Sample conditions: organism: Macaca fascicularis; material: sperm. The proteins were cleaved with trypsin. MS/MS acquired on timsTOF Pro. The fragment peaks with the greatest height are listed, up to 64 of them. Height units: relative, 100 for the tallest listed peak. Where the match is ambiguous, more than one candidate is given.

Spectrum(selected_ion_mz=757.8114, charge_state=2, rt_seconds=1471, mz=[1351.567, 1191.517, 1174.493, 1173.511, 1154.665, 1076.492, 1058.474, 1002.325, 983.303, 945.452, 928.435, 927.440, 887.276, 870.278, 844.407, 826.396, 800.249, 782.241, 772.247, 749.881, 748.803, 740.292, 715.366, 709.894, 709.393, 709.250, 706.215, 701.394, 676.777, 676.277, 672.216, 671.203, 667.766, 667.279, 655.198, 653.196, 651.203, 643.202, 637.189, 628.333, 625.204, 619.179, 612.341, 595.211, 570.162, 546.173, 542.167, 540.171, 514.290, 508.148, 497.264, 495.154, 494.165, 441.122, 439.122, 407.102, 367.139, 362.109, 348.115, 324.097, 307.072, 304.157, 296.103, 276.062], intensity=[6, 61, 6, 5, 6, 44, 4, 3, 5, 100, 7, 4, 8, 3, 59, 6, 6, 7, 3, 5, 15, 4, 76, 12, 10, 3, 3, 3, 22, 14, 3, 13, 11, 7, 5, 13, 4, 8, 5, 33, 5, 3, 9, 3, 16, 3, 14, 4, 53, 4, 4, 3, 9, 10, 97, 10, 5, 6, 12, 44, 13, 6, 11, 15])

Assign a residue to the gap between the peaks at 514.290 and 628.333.
The gap comes to 114.043. The residue that fits is asparagine (N), residue mass 114.043.

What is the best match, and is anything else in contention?
YC(+57.02)DMTESNPLER
Reliability: almost certain

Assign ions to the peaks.
945.45 is y8 | 439.12 is b3 | 715.37 is y6 | 1191.52 is y10 | 844.41 is y7 | 514.29 is y4 | 1076.49 is y9 | 324.10 is b2 | 628.33 is y5 | 676.78 is y11^2 M+1 | 570.16 is b4 | 276.06 is int C(+57.02)D | 748.80 is precursor-18^2 | 676.28 is y11^2 | 542.17 is a4 | 671.20 is b5 | 653.20 is b5-18 | 348.12 is int DMT | 296.10 is a2 | 667.77 is y11-17^2 | 407.10 is int C(+57.02)DM | 887.28 is b7 | 928.44 is y8-17 | 782.24 is b6-18 | 667.28 is y11-18^2 | 800.25 is b6 | 1174.49 is y10-17 | 304.16 is y2 | 826.40 is y7-18 | 1173.51 is y10-18 | 983.30 is b8-18 | 927.44 is y8-18 | 1058.47 is y9-18 | 497.26 is y4-17 | 508.15 is int C(+57.02)DMT

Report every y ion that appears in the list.
y2, y4, y5, y6, y7, y8, y9, y10 and y11.

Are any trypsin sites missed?
Zero.